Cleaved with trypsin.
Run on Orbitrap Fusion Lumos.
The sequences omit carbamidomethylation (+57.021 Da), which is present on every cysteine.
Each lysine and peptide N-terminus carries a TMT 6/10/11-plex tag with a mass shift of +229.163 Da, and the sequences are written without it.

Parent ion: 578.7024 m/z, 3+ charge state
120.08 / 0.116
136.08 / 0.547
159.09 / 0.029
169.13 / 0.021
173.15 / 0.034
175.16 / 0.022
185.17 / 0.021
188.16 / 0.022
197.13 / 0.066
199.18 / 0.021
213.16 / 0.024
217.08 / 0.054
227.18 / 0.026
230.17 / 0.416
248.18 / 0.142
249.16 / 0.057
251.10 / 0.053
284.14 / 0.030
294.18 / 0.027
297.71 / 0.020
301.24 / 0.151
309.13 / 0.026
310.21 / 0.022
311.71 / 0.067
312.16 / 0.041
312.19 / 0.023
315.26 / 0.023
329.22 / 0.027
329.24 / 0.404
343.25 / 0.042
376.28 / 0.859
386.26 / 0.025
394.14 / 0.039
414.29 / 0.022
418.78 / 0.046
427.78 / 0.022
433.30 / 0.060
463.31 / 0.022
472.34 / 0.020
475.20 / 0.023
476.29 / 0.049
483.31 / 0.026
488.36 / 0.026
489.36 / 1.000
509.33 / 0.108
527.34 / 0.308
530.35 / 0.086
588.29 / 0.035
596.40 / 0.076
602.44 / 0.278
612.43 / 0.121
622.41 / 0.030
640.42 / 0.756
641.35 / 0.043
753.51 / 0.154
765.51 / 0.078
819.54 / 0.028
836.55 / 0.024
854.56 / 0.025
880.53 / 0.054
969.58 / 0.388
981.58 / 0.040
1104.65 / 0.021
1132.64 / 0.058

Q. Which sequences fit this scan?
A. VPTLLTDYILK
Certainty: 99%

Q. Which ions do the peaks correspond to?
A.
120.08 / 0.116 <unassigned>
136.08 / 0.547 <imm(Y)>
159.09 / 0.029 <unassigned>
169.13 / 0.021 <unassigned>
173.15 / 0.034 <unassigned>
175.16 / 0.022 <unassigned>
185.17 / 0.021 <unassigned>
188.16 / 0.022 <unassigned>
197.13 / 0.066 <unassigned>
199.18 / 0.021 <internal LL-CO>
213.16 / 0.024 <unassigned>
217.08 / 0.054 <internal TD>
227.18 / 0.026 <internal LL>
230.17 / 0.416 <intact tag>
248.18 / 0.142 <unassigned>
249.16 / 0.057 <unassigned>
251.10 / 0.053 <unassigned>
284.14 / 0.030 <unassigned>
294.18 / 0.027 <internal PTL-H2O>
297.71 / 0.020 <unassigned>
301.24 / 0.151 <a1>
309.13 / 0.026 <unassigned>
310.21 / 0.022 <unassigned>
311.71 / 0.067 <unassigned>
312.16 / 0.041 <unassigned>
312.19 / 0.023 <internal PTL>
315.26 / 0.023 <unassigned>
329.22 / 0.027 <unassigned>
329.24 / 0.404 <b1>
343.25 / 0.042 <unassigned>
376.28 / 0.859 <y1>
386.26 / 0.025 <unassigned>
394.14 / 0.039 <unassigned>
414.29 / 0.022 <unassigned>
418.78 / 0.046 <unassigned>
427.78 / 0.022 <unassigned>
433.30 / 0.060 <unassigned>
463.31 / 0.022 <unassigned>
472.34 / 0.020 <y2-NH3>
475.20 / 0.023 <unassigned>
476.29 / 0.049 <unassigned>
483.31 / 0.026 <unassigned>
488.36 / 0.026 <unassigned>
489.36 / 1.000 <y2>
509.33 / 0.108 <b3-H2O>
527.34 / 0.308 <b3>
530.35 / 0.086 <unassigned>
588.29 / 0.035 <unassigned>
596.40 / 0.076 <unassigned>
602.44 / 0.278 <y3>
612.43 / 0.121 <a4>
622.41 / 0.030 <b4-H2O>
640.42 / 0.756 <b4>
641.35 / 0.043 <internal PTLLTD>
753.51 / 0.154 <b5>
765.51 / 0.078 <y4>
819.54 / 0.028 <unassigned>
836.55 / 0.024 <b6-H2O>
854.56 / 0.025 <b6>
880.53 / 0.054 <y5>
969.58 / 0.388 <b7>
981.58 / 0.040 <y6>
1104.65 / 0.021 <a8>
1132.64 / 0.058 <b8>

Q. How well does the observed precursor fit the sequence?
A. The calculated m/z comes out at 578.6988, for an error of +6.3 ppm.

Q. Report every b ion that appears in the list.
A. b1, b3, b4, b5, b6, b7 and b8.